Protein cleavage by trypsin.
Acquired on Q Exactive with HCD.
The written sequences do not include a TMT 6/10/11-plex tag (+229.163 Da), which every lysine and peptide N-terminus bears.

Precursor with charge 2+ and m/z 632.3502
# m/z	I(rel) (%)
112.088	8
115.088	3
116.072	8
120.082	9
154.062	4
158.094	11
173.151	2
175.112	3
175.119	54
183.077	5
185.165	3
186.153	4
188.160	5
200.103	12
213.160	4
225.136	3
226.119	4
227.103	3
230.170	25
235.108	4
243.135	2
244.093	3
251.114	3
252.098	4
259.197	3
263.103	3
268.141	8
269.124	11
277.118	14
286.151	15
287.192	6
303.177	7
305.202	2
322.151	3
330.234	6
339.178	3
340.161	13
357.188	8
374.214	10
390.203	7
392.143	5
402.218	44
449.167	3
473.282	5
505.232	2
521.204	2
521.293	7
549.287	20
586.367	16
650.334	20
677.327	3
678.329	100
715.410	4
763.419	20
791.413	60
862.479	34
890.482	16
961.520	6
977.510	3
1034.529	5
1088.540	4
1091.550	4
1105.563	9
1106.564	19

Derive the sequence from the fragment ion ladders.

The precursor at m/z 632.3502 with charge 2+ has a neutral mass of 1262.686 Da.

y series read C-terminus first; origin at water plus a proton (19.018):
y1 175.119: +156.101 = R
y2 303.177: +128.058 = Q
y3 374.214: +71.037 = A
y4 473.282: +99.068 = V
y5 586.367: +113.085 = L/I
y6 715.410: +129.043 = E
y7 862.479: +147.069 = F
y8 977.510: +115.031 = D
Mass difference, last y ion to MH+: 286.18 = G with the terminal +229.16

We read the b series from the N-terminus, starting from a proton (1.007):
b1 287.192: +286.185 = G with the terminal +229.16
b2 402.218: +115.026 = D
b3 549.287: +147.069 = F
b4 678.329: +129.042 = E
b5 791.413: +113.084 = L/I
b6 890.482: +99.069 = V
b7 961.520: +71.038 = A
Subtract the last b ion from the whole peptide (MH+, less water): 284.16 = a gap that could be Q + R

Sequence matched: GDFELVAQR (theoretical mass 1262.682 Da). Caveat: nothing in these steps tells L from I.

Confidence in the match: 0.99
Assigned peaks: 175.119 y1; 303.177 y2; 374.214 y3; 473.282 y4; 586.367 y5; 715.410 y6; 862.479 y7; 977.510 y8; 287.192 b1; 402.218 b2; 549.287 b3; 678.329 b4; 791.413 b5; 890.482 b6; 961.520 b7; 158.094 y1-NH3; 286.151 y2-NH3; 357.188 y3-NH3; 259.197 a1; 521.293 a3; 650.334 a4; 763.419 a5; 185.165 int(LV-CO); 200.103 int(AQ); 213.160 int(LV); 235.108 int(DF-CO); 243.135 int(EL); 263.103 int(DF); 277.118 int(FE); 390.203 int(FEL); 392.143 int(DFE); 505.232 int(DFEL); 112.088 immonium R-NH3; 120.082 immonium F; 230.170 cleaved tag